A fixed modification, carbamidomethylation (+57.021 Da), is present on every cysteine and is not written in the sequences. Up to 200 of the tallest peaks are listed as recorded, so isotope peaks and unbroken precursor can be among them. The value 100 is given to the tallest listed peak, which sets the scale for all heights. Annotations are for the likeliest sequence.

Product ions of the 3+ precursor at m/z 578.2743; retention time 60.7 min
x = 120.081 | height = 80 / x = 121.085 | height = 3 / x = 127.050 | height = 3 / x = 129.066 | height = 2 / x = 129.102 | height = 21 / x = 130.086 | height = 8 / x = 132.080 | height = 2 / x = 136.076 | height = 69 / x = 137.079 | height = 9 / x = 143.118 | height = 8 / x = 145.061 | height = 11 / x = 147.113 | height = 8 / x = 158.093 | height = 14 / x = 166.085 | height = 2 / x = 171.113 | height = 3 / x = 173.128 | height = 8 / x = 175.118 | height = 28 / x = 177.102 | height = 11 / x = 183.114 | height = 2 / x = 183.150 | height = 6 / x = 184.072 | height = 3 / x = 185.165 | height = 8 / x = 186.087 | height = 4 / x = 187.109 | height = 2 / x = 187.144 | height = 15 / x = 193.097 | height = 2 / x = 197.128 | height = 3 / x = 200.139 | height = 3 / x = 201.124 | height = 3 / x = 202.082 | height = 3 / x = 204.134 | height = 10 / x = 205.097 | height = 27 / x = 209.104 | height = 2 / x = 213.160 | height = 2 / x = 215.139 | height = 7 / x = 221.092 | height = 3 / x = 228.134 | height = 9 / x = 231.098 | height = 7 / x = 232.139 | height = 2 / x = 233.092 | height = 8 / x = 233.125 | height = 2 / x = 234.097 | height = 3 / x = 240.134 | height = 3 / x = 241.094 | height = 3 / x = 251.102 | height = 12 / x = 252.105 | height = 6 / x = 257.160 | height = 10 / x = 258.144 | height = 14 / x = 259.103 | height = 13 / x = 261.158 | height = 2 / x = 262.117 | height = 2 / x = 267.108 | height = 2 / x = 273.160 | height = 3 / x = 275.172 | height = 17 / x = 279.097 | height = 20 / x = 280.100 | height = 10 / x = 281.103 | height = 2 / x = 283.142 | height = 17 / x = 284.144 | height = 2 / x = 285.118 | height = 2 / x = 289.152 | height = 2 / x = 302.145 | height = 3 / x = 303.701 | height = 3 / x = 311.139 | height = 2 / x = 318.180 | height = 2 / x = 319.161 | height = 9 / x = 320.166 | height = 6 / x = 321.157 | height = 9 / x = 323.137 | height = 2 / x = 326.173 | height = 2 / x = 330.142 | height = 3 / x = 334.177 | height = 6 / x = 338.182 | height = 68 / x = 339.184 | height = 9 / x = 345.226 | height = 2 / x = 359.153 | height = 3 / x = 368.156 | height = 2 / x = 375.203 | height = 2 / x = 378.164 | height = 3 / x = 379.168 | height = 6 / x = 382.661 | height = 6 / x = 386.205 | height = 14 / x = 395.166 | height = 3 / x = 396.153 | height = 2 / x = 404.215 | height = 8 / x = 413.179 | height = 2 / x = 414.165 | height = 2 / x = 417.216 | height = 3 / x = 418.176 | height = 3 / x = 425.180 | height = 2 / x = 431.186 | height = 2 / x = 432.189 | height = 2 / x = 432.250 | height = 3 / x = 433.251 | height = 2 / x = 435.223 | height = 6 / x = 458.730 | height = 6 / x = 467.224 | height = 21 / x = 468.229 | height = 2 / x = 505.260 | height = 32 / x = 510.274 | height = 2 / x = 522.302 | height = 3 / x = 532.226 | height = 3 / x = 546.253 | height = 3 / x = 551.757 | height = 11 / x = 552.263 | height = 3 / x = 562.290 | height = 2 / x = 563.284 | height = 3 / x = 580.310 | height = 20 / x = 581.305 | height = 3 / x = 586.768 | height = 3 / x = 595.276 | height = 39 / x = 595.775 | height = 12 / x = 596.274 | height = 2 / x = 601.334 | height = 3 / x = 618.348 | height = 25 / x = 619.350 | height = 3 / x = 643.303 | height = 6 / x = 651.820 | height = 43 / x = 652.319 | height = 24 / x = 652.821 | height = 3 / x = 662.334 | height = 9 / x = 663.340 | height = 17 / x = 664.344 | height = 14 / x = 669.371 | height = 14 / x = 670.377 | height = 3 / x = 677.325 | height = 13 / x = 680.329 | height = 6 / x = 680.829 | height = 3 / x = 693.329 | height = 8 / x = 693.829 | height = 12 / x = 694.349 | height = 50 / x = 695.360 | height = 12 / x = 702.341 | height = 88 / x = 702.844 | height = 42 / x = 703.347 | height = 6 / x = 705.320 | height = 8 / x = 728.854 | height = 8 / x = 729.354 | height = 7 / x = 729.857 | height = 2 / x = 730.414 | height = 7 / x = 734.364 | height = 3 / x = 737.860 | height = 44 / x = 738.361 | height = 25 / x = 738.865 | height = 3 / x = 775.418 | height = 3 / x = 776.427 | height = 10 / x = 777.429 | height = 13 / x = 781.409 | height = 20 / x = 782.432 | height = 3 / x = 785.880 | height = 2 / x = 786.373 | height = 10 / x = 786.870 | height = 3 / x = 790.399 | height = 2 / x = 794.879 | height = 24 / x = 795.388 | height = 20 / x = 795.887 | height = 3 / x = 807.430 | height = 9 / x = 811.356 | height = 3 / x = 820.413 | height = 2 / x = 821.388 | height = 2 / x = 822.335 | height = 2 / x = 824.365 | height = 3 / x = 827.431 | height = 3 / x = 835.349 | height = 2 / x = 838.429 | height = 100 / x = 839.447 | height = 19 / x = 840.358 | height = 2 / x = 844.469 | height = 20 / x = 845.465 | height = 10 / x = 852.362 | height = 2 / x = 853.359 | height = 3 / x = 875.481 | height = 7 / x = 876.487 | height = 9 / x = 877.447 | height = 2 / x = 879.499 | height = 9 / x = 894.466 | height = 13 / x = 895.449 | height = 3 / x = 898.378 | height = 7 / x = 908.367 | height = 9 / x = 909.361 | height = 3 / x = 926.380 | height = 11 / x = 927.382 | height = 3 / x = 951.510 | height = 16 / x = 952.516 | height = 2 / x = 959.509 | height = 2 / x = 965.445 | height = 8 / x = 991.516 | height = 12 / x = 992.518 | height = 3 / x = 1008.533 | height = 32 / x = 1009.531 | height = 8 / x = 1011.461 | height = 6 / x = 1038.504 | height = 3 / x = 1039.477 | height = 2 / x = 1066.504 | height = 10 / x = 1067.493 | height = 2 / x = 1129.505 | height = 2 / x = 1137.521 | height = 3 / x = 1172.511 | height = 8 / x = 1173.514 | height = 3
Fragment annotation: 127.050 (b(2)-H2O), 136.076 (imm Y), 137.079 (imm Y 13C), 145.061 (b(2)), 158.093 (y(1)-NH3), 173.128 (internal IS-CO), 175.118 (y(1)), 183.114 (internal IS-H2O), 184.072 (internal SN-H2O), 186.087 (internal NA), 187.144 (internal TI-CO), 197.128 (internal TI-H2O), 200.139 (internal LN-CO), 201.124 (internal IS), 202.082 (internal SN), 215.139 (internal TI), 228.134 (internal LN), 240.134 (internal ISG-H2O), 241.094 (b(3)-H2O), 258.144 (internal ISG), 259.103 (b(3)), 302.145 (a(4)), 321.157 (y(2)-NH3), 330.142 (b(4)), 338.182 (y(2)), 339.184 (y(2) 13C), 413.179 (b(5)-H2O), 414.165 (b(5)-NH3), 431.186 (b(5)), 467.224 (y(3)), 468.229 (y(3) 13C), 551.757 (y(9)++), 552.263 (y(9)++ 13C), 563.284 (y(4)-NH3), 580.310 (y(4)), 586.768 (y(10)-NH3++), 595.276 (y(10)++), 595.775 (y(10)++ 13C), 596.274 (y(10)++ 13C2), 643.303 (y(11)-NH3++), 651.820 (y(11)++), 652.319 (y(11)++ 13C), 652.821 (y(11)++ 13C2), 677.325 (y(5)-NH3), 693.829 (y(12)-NH3++), 694.349 (y(5)), 702.341 (y(12)++), 702.844 (y(12)++ 13C), 703.347 (y(12)++ 13C2), 728.854 (y(13)-H2O++), 729.354 (y(13)-H2O++ 13C), 729.857 (y(13)-H2O++ 13C2), 737.860 (y(13)++), 738.361 (y(13)++ 13C), 738.865 (y(13)++ 13C2), 785.880 (y(14)-H2O++), 786.373 (y(14)-NH3++), 786.870 (y(14)-NH3++ 13C), 794.879 (y(14)++), 795.388 (y(14)++ 13C), 795.887 (y(14)++ 13C2), 807.430 (y(6)), 877.447 (y(7)-NH3), 894.466 (y(7)), 908.367 (b(10)-H2O), 926.380 (b(10)), 927.382 (b(10) 13C), 1172.511 (y(10)-NH3), 1173.514 (y(10)-NH3 13C)
Peptide: GSNATISGESLNLEYR and a sodium ion in place of a proton (+21.982 Da), position not fixed by the fragments
How sure: fairly high, 90%
From protein: MFS transporter (IGS65_006205, A0AAX1K0G0)
Position in protein: 258-273
Neutral mass: 1731.801 Da

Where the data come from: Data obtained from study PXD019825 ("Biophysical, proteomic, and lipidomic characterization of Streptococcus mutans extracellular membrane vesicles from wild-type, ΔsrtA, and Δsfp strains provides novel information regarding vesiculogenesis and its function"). The sample under study is from Streptococcus mutans serotype C. Sample details: material: cytoplasmic membrane; medium: Terleckyj defined medium; genotype: srtA deletion. Protein cleavage by trypsin. Acquisition was done on Q Exactive HF.